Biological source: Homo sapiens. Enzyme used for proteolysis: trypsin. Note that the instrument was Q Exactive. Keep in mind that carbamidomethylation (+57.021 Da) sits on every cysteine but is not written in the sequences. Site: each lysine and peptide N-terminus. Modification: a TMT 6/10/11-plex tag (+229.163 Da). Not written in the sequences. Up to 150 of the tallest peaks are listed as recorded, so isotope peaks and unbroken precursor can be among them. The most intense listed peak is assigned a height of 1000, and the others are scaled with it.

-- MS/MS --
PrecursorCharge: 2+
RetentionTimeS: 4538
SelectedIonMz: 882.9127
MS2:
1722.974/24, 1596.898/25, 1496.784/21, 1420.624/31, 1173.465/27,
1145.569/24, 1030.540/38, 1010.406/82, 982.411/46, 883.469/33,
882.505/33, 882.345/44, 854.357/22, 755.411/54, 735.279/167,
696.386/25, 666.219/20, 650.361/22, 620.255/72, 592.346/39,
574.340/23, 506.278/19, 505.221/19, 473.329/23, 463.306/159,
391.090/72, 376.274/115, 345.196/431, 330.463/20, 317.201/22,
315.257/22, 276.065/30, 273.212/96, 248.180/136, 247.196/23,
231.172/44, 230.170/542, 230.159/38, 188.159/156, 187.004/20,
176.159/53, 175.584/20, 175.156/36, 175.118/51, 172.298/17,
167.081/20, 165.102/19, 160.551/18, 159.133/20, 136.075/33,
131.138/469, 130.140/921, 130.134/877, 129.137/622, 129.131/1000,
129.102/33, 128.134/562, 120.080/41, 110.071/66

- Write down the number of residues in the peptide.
  Peptide length = 10 residues.

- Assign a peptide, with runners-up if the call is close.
  N[+0.9840]CN[+0.9840]DFQYESK (secure)

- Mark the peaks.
  m/z 120.080: F immonium
m/z 128.134: tag reporter
m/z 129.131: tag reporter
m/z 129.137: tag reporter
m/z 130.134: tag reporter
m/z 130.140: tag reporter
m/z 131.138: tag reporter
m/z 136.075: Y immonium
m/z 230.170: tag ion
m/z 231.172: tag ion isotope
m/z 276.065: internal CN[+0.9840]
m/z 317.201: a1
m/z 345.196: b1
m/z 376.274: y1
m/z 391.090: internal CN[+0.9840]D
m/z 463.306: y2
m/z 505.221: b2
m/z 574.340: y3-H2O
m/z 592.346: y3
m/z 620.255: b3
m/z 735.279: b4
m/z 755.411: y4
m/z 982.411: a6
m/z 1010.406: b6
m/z 1030.540: y6
m/z 1145.569: y7
m/z 1173.465: b7
m/z 1420.624: y9

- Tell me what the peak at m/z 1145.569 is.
  The signal at m/z 1145.569 is annotated y7: the last 7 residues (DFQYESK), charge 1+.

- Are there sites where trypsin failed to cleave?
  No missed cleavages.

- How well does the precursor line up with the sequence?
  Calc. m/z 882.9112, error +1.7 ppm.

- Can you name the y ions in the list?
  y1, y2, y3, y4, y6, y7 and y9.